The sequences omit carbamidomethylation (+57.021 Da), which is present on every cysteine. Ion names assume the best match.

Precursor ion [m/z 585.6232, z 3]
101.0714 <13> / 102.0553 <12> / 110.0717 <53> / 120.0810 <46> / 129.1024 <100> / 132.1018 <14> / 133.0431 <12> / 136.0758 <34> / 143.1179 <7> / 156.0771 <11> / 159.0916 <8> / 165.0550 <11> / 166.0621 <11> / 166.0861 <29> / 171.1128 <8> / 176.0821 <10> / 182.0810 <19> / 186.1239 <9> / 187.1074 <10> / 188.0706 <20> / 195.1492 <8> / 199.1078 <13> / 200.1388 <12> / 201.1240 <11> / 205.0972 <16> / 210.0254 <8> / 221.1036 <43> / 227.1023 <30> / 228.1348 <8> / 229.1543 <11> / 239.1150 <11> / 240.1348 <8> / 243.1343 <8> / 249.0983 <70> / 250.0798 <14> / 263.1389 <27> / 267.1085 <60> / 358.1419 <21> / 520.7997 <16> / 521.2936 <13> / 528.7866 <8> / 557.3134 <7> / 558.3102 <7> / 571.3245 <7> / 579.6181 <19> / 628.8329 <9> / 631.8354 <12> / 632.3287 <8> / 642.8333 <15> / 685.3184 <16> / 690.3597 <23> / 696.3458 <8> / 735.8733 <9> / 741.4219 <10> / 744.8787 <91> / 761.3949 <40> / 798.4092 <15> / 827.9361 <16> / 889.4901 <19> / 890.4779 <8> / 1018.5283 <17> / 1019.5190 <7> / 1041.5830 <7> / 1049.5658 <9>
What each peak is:
m/z 744.8787: y12++
m/z 249.0983: b2-H2O
m/z 267.1085: b2
m/z 110.0717: imm(H)
m/z 761.3949: y6
m/z 690.3597: y5
m/z 358.1419: internal-PEM
m/z 889.4901: y7
m/z 579.6181: precursor-H2O+++
m/z 1018.5283: y8
m/z 205.0972: y1
m/z 102.0553: a1
m/z 631.8354: y10++
m/z 239.1150: a2
m/z 735.8733: y12-H2O++
m/z 159.0916: imm(W)
Likeliest peptide: EHPEMLEKASRELW (prob. 99%)
Modifications: none
Molecular formula: C77H119N21O24S
Theoretical neutral mass: 1753.8458 Da
Precursor error: +1.1 ppm
Share of listed intensity explained: 39%
From protein: Glutathione S-transferase kappa 1 (GSTK1, Q9Y2Q3)
Taxon: Homo sapiens
Residues whose order the peaks leave open: E1-H2, P3-E4, M5-L6, S10-L13

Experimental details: Sample from Homo sapiens. The digestion used chymotrypsin. Acquired on Q Exactive Plus with HCD.